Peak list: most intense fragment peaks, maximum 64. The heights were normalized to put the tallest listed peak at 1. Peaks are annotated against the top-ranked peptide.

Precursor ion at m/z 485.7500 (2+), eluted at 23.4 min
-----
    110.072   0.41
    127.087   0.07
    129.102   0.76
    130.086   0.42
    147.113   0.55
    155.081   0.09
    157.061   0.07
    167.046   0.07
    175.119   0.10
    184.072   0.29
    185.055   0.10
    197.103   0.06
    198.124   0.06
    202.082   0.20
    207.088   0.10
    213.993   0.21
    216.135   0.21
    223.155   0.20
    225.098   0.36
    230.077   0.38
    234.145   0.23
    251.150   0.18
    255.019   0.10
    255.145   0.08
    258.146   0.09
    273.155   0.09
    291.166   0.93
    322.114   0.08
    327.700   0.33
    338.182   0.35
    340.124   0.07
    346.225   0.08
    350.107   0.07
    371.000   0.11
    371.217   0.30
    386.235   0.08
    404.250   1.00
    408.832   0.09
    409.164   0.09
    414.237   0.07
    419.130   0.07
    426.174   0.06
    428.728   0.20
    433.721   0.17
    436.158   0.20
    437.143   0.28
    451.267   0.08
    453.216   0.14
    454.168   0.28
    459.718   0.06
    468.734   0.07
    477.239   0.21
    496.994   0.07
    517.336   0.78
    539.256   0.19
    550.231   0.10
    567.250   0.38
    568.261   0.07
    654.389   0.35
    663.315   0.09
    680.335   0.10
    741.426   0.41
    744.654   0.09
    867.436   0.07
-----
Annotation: 147.11 (y1) | 234.15 (y2) | 291.17 (y3) | 404.25 (y4) | 517.34 (y5) | 654.39 (y6) | 327.70 (y6²⁺) | 741.43 (y7) | 371.22 (y7²⁺) | 428.73 (y8²⁺) | 230.08 (b2) | 454.17 (b4) | 567.25 (b5) | 680.34 (b6) | 129.10 (y1-H2O) | 130.09 (y1-NH3) | 216.14 (y2-H2O) | 273.16 (y3-H2O) | 386.24 (y4-H2O) | 436.16 (b4-H2O) | 437.14 (b4-NH3) | 550.23 (b5-NH3) | 663.32 (b6-NH3) | 202.08 (a2) | 426.17 (a4) | 539.26 (a5) | 477.24 (precursor-NH3²⁺) | 197.10 (int(SH-CO)) | 207.09 (int(SH-H2O)) | 223.16 (int(HI-CO)) | 225.10 (int(SH)) | 251.15 (int(HI)) | 258.15 (int(IGS)) | 322.11 (int(DSH-H2O)) | 338.18 (int(SHI)) | 340.12 (int(DSH)) | 451.27 (int(SHII)) | 110.07 (H immonium)
Top hit: NDSHIIGSK 99%
Mods: none
Chemical formula: C40H67N13O15
Bonds covered: 8 of 8
Source protein: Leucine-rich repeat and calponin homology domain-containing protein 2 (LRCH2, Q5VUJ6)
Location: 386-394
Taxon: Homo sapiens
Order taken from the database: none

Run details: Taxon: Homo sapiens. Proteins were subjected to digestion with trypsin. Fragmentation technique: HCD.